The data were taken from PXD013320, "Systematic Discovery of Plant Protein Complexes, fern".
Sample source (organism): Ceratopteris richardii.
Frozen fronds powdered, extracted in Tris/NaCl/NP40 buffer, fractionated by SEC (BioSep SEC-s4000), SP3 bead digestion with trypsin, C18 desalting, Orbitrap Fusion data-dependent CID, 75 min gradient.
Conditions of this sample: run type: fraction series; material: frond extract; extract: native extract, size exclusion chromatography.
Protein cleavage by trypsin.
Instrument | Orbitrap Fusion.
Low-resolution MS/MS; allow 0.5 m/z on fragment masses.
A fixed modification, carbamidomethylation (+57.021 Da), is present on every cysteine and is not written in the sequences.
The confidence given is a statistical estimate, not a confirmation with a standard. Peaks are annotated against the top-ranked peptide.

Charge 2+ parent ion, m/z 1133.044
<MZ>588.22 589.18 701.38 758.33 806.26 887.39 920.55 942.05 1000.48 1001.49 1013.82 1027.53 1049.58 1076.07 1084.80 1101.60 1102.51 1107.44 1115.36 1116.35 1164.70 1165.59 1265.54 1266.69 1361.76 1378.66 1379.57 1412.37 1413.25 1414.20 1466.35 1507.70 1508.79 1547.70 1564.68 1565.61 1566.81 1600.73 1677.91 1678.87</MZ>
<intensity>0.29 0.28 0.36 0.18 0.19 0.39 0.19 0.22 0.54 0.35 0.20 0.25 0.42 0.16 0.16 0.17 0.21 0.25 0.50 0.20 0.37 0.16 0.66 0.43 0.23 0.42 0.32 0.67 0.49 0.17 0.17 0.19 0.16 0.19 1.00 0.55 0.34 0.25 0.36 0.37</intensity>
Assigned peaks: 806.26 y8 | 920.55 y9 +N | 1049.58 y10 +E | 1164.70 y11 +D | 1265.54 y12 +T | 1378.66 y13 +L | 1507.70 y14 +E | 1564.68 y15 +G | 1677.91 y16 +I | 588.22 b5 | 701.38 b6 +I | 758.33 b7 +G | 887.39 b8 +E | 1000.48 b9 +L | 1101.60 b10 +T | 1547.70 y15-NH3 | 1001.49 b9 M+1 | 1165.59 y11 M+1 | 1266.69 y12 M+1 | 1379.57 y13 M+1 | 1508.79 y14 M+1 | 1565.61 y15 M+1 | 1678.87 y16 M+1
Candidate: DPFEVIGELTDENSSDGSLLK
Match confidence: strong, 90%
Alternatives: nothing close
Molecular formula: C97H153N23O39
Monoisotopic mass: 2264.0696 Da
Matched intensity: 63%
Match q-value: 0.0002
Source protein: Lipoxygenase (KP509_04G085100, A0A8T2UYV8)
Position in protein: 413-433
Taxon: Ceratopteris richardii
Order not shown by the fragments: D1-V5, S14-K21